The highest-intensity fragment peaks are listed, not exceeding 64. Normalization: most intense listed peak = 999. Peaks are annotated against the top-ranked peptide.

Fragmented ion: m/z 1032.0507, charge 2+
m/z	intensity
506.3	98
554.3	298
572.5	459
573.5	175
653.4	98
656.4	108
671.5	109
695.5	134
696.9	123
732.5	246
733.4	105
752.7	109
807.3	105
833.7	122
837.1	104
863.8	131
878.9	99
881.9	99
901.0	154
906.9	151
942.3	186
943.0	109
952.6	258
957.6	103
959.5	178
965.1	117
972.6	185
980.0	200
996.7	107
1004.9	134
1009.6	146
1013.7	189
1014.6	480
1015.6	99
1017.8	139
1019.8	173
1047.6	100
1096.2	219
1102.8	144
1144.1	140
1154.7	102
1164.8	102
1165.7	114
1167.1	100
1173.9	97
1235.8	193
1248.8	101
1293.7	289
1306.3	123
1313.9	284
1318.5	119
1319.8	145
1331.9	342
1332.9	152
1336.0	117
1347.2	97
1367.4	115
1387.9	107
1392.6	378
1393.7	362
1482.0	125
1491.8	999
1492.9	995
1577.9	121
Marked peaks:
m/z 572.5: y5
m/z 671.5: y6
m/z 1331.9: y12
m/z 732.5: b7
m/z 1017.8: b10
m/z 1164.8: b11
m/z 1293.7: b12
m/z 1392.6: b13
m/z 1491.8: b14
m/z 554.3: y5-H2O
m/z 653.4: y6-H2O
m/z 573.5: y5 isotope
m/z 733.4: b7 isotope
m/z 1332.9: y12 isotope
m/z 1393.7: b13 isotope
m/z 1492.9: b14 isotope
Proposed peptide: IADYGIVGDLFEVVPLLTE, 0.70

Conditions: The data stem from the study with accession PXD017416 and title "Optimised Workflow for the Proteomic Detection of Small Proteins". Sample species: Bacillus subtilis subsp. subtilis str. 168. Conditions of this sample: strain: 168 trp+; material: cells (intracellular proteins); extract: Lys-C digest; method: LTQ Orbitrap Elite, CID. Fragmentation = CID. The fragment scans are low resolution (about ±0.5 m/z).